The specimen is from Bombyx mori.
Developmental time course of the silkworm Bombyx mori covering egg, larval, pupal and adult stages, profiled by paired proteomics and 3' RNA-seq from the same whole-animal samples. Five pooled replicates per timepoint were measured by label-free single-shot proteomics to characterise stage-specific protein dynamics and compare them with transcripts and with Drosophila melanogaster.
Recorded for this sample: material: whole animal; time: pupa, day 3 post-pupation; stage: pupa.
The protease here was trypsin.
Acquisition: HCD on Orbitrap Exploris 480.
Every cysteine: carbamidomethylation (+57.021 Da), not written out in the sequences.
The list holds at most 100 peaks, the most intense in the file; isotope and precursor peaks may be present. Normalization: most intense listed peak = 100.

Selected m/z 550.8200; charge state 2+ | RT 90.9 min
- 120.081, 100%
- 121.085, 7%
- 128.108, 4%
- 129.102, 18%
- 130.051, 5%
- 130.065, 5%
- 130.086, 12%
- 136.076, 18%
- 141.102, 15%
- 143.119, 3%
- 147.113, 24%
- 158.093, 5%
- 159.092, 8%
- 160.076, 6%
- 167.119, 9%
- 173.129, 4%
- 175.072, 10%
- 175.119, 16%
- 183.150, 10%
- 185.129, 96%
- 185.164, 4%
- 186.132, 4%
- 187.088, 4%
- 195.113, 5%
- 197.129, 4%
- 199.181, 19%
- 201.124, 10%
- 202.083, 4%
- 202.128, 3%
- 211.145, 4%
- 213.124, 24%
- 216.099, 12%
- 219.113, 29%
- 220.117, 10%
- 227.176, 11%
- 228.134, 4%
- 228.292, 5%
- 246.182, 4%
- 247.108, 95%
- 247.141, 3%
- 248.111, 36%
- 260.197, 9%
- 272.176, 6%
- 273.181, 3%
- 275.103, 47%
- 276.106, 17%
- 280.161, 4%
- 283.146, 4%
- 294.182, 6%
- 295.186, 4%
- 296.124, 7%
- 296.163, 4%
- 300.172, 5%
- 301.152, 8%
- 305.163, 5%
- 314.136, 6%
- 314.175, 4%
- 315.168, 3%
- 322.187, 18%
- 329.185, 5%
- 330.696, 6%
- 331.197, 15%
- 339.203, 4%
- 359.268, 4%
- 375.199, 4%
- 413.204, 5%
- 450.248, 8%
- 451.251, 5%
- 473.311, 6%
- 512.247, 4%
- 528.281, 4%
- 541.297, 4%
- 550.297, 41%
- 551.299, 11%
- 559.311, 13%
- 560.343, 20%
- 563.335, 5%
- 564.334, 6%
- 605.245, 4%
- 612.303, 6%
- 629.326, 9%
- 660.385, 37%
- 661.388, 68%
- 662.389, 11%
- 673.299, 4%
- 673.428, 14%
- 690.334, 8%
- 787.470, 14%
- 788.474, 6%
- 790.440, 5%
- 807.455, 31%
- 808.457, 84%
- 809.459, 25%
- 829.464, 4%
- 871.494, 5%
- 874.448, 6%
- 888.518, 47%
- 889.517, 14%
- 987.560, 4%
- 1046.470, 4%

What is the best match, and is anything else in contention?
[Acetyl]-AVTNLSNVLK
Posterior probability: 99%
Runners-up: none

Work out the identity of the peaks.
y1 +K = 147.11 | y2 +L = 260.20 | y3 +V = 359.27 | y4 +N = 473.31 | y5 +S = 560.34 | y6 +L = 673.43 | y7 +N = 787.47 | y8 +T = 888.52 | b2 +[Acetyl]-AV = 213.12 | b3 +T = 314.18 | b5 +NL = 541.30 | y1-H2O = 129.10 | y1-NH3 = 130.09 | y8-NH3 = 871.49 | b2-H2O = 195.11 | b3-H2O = 296.16 | a2 = 185.13 | int(SNV) = 301.15 | int(VTN) = 315.17 | int(TNL) = 329.19 | a2+i = 186.13 | y7+i = 788.47 | y8+i = 889.52

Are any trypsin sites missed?
The peptide contains none.

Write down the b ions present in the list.
b2, b3 and b5.